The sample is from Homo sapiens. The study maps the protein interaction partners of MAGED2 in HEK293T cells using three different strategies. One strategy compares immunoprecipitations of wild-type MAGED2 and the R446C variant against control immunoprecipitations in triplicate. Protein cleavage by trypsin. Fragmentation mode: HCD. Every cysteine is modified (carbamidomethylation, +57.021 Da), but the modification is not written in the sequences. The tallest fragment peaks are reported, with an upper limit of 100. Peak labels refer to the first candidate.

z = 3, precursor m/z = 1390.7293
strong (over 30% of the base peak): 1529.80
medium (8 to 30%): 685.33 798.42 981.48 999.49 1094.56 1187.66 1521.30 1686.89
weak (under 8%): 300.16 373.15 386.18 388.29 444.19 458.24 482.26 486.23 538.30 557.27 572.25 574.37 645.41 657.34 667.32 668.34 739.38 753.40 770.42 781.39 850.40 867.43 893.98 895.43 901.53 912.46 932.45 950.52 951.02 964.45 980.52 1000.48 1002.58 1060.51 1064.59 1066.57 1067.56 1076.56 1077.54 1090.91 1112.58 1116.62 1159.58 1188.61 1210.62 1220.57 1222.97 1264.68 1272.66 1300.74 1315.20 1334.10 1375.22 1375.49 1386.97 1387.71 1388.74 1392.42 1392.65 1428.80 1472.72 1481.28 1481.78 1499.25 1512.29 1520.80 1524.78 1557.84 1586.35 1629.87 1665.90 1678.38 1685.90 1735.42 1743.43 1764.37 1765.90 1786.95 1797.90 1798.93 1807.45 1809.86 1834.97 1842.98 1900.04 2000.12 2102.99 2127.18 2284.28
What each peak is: y3 +IKK = 388.29; y4 +W = 574.37; y5 +A = 645.41; y8 +GAQ = 901.53; y9 +T = 1002.58; y10 +N = 1116.62; y11 +A = 1187.66; y12 +L = 1300.74; y13 +Q = 1428.80; y14 +E = 1557.84; y15 +Q = 1685.90; y16 +T = 1786.95; y16²⁺ = 893.98; y17 +L = 1900.04; y17²⁺ = 950.52; y19 +QV = 2127.18; y24²⁺ = 1264.68; y25²⁺ +T = 1315.20; y26²⁺ +F = 1388.74; y28²⁺ +GQ = 1481.28; y29²⁺ +P = 1529.80; y30²⁺ +I = 1586.35; y31²⁺ +S = 1629.87; y32²⁺ +N = 1686.89; y33²⁺ +L = 1743.43; y34²⁺ +Q = 1807.45; y35²⁺ +A = 1842.98; b3 +IDA = 300.16; b4 +W = 486.23; b5 +A = 557.27; b6 +Q = 685.33; b7 +L = 798.42; b8 +N = 912.46; b9 +S = 999.49; b10 +I = 1112.58; y14-H2O²⁺ = 770.42; y29-H2O²⁺ = 1520.80; y29-NH3²⁺ = 1521.30; y32-NH3²⁺ = 1678.38; y34-NH3²⁺ = 1798.93; b6-H2O = 667.32; b7-NH3 = 781.39; b8-NH3 = 895.43; b9-H2O = 981.48; b10-H2O = 1094.56; a4 = 458.24; a6 = 657.34; internal DAW = 373.15; internal WAQ = 386.18; internal DAWA = 444.19; y17²⁺+i = 951.02; y28²⁺+i = 1481.78
Rank 1: IDAWAQLNSIPGQFTGSTGVQVLTQEQLANTGAQAWIKK, near certain, 99%
Mods: none | Calculated monoisotopic mass: 4169.1546 Da | Error: +2.8 ppm | Share of listed intensity explained: 74% | Backbone bonds with an ion: 26 of 38 | Protein's organism: Homo sapiens